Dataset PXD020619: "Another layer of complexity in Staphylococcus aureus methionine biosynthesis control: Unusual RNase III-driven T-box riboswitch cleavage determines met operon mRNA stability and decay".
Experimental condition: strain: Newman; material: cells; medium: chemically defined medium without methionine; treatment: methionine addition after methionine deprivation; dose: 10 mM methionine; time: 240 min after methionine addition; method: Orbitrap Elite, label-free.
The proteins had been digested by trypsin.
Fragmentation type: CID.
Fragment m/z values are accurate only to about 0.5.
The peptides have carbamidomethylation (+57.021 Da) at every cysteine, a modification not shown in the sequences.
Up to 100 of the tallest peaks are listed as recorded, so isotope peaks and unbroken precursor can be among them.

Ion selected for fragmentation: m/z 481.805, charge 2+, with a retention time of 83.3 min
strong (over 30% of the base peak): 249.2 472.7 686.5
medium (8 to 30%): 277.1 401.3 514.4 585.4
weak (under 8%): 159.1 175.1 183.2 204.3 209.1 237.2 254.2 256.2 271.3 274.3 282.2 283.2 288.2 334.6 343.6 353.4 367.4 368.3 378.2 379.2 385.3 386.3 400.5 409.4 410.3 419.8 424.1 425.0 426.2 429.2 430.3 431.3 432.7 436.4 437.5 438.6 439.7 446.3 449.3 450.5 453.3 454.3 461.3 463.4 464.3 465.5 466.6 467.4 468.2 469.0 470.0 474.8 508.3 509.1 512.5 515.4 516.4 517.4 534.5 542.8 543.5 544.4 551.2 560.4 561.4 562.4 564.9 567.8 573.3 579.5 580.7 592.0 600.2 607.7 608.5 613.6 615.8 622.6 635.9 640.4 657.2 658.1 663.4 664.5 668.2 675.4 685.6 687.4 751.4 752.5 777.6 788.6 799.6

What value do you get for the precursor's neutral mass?
First m/z − 1.00728, then × 2: 961.595 Da.

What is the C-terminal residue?
Arginine, R.

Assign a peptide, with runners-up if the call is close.
YITAILLR
Chance of being right: 99%
Lower-ranked matches: none

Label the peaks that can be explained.
- 249.2: a2
- 277.1: b2
- 288.2: y2
- 378.2: b3
- 379.2: b3 isotope
- 401.3: y3
- 431.3: b4-H2O
- 449.3: b4
- 472.7: precursor-H2O++
- 514.4: y4
- 515.4: y4 isotope
- 562.4: b5
- 585.4: y5
- 675.4: b6
- 686.5: y6
- 687.4: y6 isotope

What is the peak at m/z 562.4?
The peak at m/z 562.4 is assigned to b5, which represents the first 5 residues (YITAI), charge 1+.

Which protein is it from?
Ribulose-5-phosphate reductase (tarJ, A0A0H3K5U9), residues 177 to 184.

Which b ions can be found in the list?
b2, b3, b4, b5 and b6.

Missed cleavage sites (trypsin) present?
None were missed.